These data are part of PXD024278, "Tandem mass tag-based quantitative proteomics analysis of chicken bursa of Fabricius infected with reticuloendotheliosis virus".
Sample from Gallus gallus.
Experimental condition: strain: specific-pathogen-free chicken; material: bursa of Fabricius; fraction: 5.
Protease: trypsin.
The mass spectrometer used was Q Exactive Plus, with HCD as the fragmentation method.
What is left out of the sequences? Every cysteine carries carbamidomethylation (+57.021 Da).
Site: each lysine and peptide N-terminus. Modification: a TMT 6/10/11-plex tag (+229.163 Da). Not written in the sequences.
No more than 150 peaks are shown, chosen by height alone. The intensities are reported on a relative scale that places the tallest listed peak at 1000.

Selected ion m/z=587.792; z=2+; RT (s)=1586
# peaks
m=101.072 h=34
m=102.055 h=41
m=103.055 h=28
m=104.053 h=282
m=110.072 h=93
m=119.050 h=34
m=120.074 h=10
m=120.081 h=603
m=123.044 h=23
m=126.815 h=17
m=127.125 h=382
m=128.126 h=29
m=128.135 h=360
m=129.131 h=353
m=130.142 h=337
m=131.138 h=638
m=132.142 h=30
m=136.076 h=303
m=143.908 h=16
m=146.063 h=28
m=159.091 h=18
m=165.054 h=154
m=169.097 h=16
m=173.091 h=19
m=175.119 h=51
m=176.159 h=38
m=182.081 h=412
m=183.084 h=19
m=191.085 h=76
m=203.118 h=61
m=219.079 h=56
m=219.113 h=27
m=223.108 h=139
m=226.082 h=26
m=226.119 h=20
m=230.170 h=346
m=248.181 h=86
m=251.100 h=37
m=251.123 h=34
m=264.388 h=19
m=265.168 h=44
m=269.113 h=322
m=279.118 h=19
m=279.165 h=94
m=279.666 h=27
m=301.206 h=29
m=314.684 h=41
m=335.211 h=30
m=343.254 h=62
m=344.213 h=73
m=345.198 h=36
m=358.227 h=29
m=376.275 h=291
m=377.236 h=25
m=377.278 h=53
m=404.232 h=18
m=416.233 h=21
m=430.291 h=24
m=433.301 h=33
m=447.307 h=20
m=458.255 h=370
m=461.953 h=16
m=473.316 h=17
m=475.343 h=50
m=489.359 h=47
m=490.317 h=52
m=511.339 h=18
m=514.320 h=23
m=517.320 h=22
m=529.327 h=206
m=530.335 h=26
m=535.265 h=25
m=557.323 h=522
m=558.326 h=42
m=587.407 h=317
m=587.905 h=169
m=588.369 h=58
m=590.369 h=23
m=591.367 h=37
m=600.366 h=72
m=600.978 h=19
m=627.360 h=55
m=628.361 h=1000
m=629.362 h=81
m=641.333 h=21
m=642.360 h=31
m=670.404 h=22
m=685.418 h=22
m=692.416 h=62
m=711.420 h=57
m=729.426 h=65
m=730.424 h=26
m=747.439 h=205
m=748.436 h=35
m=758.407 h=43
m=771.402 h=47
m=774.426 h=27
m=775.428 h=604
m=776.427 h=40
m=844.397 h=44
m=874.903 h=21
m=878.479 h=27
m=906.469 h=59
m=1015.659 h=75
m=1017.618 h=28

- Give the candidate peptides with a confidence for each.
  NNVAFMSY, very high

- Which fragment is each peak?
  628.361 b4; 131.138 tag reporter; 775.428 b5; 120.081 imm. F; 557.323 b3; 182.081 y1; 127.125 tag reporter; 458.255 b2; 128.135 tag reporter; 129.131 tag reporter; 230.170 cleaved tag; 130.142 tag reporter; 269.113 y2; 136.076 imm. Y; 104.053 imm. M; 529.327 a3; 629.362 b4 M+1; 191.085 int(MS-CO); 344.213 b1; 600.366 a4; 906.469 b6; 219.079 int(MS); 758.407 b5-NH3; 558.326 b3 M+1; 776.427 b5 M+1; 251.100 y2-H2O; 251.123 int(FM-CO); 132.142 tag reporter M+1; 128.126 tag reporter; 878.479 a6; 219.113 int(AF); 279.118 int(FM); 183.084 y1 M+1